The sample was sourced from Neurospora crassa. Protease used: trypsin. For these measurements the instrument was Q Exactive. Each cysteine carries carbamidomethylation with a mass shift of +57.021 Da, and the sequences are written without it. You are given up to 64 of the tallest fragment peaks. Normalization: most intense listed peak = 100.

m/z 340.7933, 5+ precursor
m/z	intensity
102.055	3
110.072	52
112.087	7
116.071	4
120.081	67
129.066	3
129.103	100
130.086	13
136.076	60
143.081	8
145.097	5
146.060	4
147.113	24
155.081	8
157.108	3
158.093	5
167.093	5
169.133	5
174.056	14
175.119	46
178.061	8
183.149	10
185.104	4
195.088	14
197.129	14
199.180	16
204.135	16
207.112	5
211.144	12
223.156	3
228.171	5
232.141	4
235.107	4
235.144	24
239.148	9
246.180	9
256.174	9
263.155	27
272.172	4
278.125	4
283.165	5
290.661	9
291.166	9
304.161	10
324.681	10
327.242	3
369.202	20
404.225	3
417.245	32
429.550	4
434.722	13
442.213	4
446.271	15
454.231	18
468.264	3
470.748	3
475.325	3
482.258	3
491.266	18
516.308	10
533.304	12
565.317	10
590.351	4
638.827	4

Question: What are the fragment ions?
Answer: 110.072 [immonium H], 175.119 [y1+], 263.155 [y4++], 491.266 [y8++], 204.135 [b4-NH3++], 434.722 [y7++], 211.144 [b2-NH3+], 112.087 [immonium R-NH3], 228.171 [b2+], 158.093 [y1-NH3+], 638.827 [y11++], 482.258 [y8-H2O++], 102.055 [immonium E], 327.242 [b3+], 157.108 [y1-H2O+]

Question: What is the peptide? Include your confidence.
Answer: VKVPTGHLEVDGHRR 0.99

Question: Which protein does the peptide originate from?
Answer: Large ribosomal subunit protein mL49 (img2, Q7S518), residues 139 to 153.